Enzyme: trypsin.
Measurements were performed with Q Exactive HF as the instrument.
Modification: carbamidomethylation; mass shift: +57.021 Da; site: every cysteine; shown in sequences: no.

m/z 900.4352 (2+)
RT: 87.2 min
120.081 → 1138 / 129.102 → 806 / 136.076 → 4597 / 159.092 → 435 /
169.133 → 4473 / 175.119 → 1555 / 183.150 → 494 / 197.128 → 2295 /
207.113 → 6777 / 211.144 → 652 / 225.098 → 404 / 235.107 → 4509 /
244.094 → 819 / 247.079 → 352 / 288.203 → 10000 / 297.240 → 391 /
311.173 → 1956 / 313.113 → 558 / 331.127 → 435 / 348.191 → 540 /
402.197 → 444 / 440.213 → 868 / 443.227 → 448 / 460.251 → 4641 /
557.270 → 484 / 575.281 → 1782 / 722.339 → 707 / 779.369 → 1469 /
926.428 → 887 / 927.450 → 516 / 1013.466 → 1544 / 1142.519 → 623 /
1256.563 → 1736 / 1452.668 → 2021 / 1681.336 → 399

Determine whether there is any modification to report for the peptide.
Yes, modified as follows: deamidation on N12.

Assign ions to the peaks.
288.20 = y2 | 207.11 = a2 | 460.25 = y4 | 136.08 = immonium Y | 235.11 = b2 | 169.13 = int. PV-28 | 197.13 = int. PV | 1452.67 = y13 | 311.17 = int. PVN | 575.28 = y5 | 1256.56 = y11 | 175.12 = y1 | 1013.47 = y9 | 779.37 = y7 | 120.08 = immonium F | 926.43 = y8 | 440.21 = int. PVNE | 244.09 = int. NE | 722.34 = y6 | 211.14 = int. LP | 1142.52 = y10 | 313.11 = int. NES-18 | 348.19 = b3 | 183.15 = int. LP-28 | 557.27 = y5-18 | 443.23 = y4-17 | 331.13 = int. NES

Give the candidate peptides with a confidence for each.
{"AYLPVNESFGFN[+0.9840]GDLR": "99%"}

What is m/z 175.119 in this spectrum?
m/z 175.119 corresponds to y1, i.e. the last residue (R), charge 1+.

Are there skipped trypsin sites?
It has none.

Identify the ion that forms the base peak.
mz=288.203; ion=y2; description=the last 2 residues (LR), charge 1+